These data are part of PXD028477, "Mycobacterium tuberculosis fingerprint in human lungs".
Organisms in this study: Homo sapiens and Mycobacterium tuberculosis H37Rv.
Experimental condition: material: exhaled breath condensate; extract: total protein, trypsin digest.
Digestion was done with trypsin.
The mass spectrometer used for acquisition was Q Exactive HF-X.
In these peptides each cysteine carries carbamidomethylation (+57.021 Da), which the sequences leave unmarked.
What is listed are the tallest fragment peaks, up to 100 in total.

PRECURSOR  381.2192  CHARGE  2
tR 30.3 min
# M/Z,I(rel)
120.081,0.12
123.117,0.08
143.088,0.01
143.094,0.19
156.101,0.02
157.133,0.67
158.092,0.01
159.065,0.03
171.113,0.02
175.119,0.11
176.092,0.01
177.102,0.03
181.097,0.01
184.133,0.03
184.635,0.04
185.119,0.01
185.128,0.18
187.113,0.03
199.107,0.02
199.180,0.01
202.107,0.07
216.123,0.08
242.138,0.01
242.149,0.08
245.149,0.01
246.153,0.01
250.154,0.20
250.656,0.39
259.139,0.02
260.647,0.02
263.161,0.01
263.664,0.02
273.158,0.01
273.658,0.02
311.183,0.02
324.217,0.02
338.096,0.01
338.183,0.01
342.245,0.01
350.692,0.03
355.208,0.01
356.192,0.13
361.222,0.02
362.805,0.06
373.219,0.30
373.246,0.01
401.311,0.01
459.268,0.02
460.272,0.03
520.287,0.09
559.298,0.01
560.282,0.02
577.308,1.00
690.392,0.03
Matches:
#1 ALGFPTR, probability 99%
PTMs: none
Molecular formula: C35H56N10O9
Theoretical neutral mass: 760.4232 Da
Mass error: +0.9 ppm
Bonds covered: 5 of 6
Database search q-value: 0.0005
Source protein: Citrate synthase 1 (gltA2, P9WPD5)
Position in protein: 375-381
Taxon: Mycobacterium tuberculosis
Observed mass: 760.424 Da
Order not fixed by the main ion series: P5-T6
Fragment annotation: {"577.308": "y5", "157.133": "a2", "373.219": "y3", "185.128": "b2", "356.192": "y3-17", "120.081": "imm. F", "175.119": "y1", "520.287": "y4", "242.149": "b3", "690.392": "y6", "199.107": "PT internal", "260.647": "y4^2+", "259.139": "y2-17", "560.282": "y5-17", "171.113": "LG internal", "181.097": "PT-18 internal", "158.092": "y1-17", "355.208": "y3-18", "559.298": "y5-18"}